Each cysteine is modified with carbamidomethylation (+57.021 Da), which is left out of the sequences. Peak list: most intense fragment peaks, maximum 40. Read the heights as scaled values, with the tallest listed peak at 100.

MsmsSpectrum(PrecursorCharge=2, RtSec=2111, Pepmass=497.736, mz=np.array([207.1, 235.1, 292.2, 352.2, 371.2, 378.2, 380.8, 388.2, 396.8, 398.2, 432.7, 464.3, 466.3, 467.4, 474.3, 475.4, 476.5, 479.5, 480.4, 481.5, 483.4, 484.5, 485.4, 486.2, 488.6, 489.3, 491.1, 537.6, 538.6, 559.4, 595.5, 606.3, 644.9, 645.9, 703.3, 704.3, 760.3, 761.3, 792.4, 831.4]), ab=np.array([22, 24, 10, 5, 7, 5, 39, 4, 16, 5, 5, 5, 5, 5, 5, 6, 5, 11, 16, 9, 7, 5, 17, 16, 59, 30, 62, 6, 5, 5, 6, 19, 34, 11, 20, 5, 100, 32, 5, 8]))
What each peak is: 378.2: y3; 606.3: y5; 703.3: y6; 352.2: y6^2+; 760.3: y7; 380.8: y7^2+; 831.4: y8; 235.1: b2; 292.2: b3; 371.2: b4-18; 207.1: a2; 474.3: a5; 488.6: precursor-18^2+; 704.3: y6 isotope; 761.3: y7 isotope
Matches:
1) YAGPIDCAK [0.99]
Calculated monoisotopic mass: 993.4590 Da
Intensity explained: 54%
Bonds covered: 5 of 8

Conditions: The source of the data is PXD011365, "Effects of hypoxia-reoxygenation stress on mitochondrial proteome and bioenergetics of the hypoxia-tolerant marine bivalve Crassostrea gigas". Material from Magallana gigas was analysed. Sample details: material: gill mitochondria; extract: phosphoprotein-enriched mitochondrial proteins. Digest: trypsin. The method of fragmentation was CID. Expect fragment mass errors of up to 0.5 m/z.